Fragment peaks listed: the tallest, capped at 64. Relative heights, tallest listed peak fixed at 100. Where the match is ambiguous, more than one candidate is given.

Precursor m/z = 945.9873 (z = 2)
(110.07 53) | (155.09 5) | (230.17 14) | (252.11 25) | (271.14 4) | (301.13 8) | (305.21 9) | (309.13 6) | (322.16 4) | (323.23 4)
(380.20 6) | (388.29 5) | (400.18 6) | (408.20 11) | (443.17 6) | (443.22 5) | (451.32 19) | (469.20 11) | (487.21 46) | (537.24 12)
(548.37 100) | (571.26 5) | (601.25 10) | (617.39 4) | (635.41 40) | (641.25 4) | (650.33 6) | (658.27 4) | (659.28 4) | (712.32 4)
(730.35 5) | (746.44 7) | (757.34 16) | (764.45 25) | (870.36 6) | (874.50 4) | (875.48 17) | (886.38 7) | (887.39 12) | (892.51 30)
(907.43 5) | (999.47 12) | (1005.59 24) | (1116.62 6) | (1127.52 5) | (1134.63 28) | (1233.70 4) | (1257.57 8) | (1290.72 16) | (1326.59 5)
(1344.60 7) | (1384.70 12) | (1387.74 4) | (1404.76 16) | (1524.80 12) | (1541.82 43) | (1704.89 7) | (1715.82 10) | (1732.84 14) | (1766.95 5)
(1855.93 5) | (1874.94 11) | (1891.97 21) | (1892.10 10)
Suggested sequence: WYHNGVEIQESPK(tmtpro)
Probability correct: 0.99
Modified residues: a TMTpro tag on K13 | Molecular formula: C80[13C]7H128N20[15N]2O25 | Explained intensity: 76% | Bond coverage: 12 of 12 | Protein match: Titin (TTN, A0A9F5I8Y1) | Organism: Python bivittatus | Precursor neutral mass: 1889.960 Da
Peak identities:
* 110.07 = immonium H
* 252.11 = int HN
* 271.14 = int NGV
* 301.13 = int YH
* 305.21 = whole tag
* 309.13 = int HNG
* 322.16 = a2
* 400.18 = int NGVE
* 408.20 = int HNGV
* 451.32 = y1
* 469.20 = b3-H2O
* 487.21 = b3
* 548.37 = y2
* 601.25 = b4
* 617.39 = y3-H2O
* 635.41 = y3
* 641.25 = b5-NH3
* 658.27 = b5
* 712.32 = b12-NH3^2
* 746.44 = y4-H2O
* 757.34 = b6
* 764.45 = y4
* 874.50 = y5-H2O
* 875.48 = y5-NH3
* 886.38 = b7
* 892.51 = y5
* 999.47 = b8
* 1005.59 = y6
* 1116.62 = y7-H2O
* 1127.52 = b9
* 1134.63 = y7
* 1233.70 = y8
* 1290.72 = y9
* 1387.74 = y10-NH3
* 1404.76 = y10
* 1524.80 = y11-NH3
* 1541.82 = y11
* 1704.89 = y12

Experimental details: Organism: Python bivittatus. Ventricle lysed in SDS buffer, reduced/alkylated, SP3 digestion with Lys-C/trypsin, TMTpro 16-plex labelling, high-pH reversed-phase fractionation into 12 fractions, nano C18 LC on Q Exactive HF-X, HCD MS2 data-dependent top-15. Sample conditions: material: heart ventricle tissue; mixed: pooled feeding timepoints (TMT multiplex). The protein sample was treated with trypsin for digestion. Which instrument? Q Exactive HF-X. Where isotope peaks gave a fragment's charge, it was converted to its singly charged m/z.